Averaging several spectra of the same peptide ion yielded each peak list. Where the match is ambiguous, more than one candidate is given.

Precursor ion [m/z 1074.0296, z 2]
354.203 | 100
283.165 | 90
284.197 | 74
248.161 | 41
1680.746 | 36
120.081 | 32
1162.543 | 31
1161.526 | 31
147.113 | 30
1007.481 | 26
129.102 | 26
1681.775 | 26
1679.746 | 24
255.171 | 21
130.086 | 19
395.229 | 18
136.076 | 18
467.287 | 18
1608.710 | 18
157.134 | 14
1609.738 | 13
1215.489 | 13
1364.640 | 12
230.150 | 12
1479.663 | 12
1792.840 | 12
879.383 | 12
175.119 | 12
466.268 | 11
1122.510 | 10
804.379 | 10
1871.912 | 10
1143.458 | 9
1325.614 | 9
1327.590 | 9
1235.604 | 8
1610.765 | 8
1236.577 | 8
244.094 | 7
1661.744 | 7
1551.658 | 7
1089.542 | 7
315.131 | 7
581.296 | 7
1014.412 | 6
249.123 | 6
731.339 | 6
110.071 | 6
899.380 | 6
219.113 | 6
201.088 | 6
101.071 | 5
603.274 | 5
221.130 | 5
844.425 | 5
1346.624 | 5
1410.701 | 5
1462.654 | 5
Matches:
1. LGLALAEDEIDYLQDAFTK, carrying a sodium ion in place of a proton (+21.982 Da) at an undetermined site: firm
Organism: Escherichia coli
Peak labels:
284.197,b3
248.161,y2
1680.746,y14 isotope
120.081,imm F
147.113,y1
1007.481,y8
129.102,y1-H2O
1681.775,b15
1679.746,y14
130.086,y1-NH3
395.229,y3
136.076,imm Y
1608.710,y13
1609.738,y13 isotope
1364.640,y11
230.150,y2-H2O
1479.663,y12
1792.840,y15
466.268,y4
1122.510,y9
1235.604,y10
1610.765,y13 2nd isotope
1661.744,y14-H2O
249.123,internal-FT
731.339,y6
219.113,internal-AF
201.088,internal-AE
101.071,imm Q
603.274,y5
221.130,internal-FT-CO
844.425,y7
1346.624,y11-H2O
1462.654,y12-NH3

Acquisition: Sample: Escherichia coli. Fragmentation used: HCD.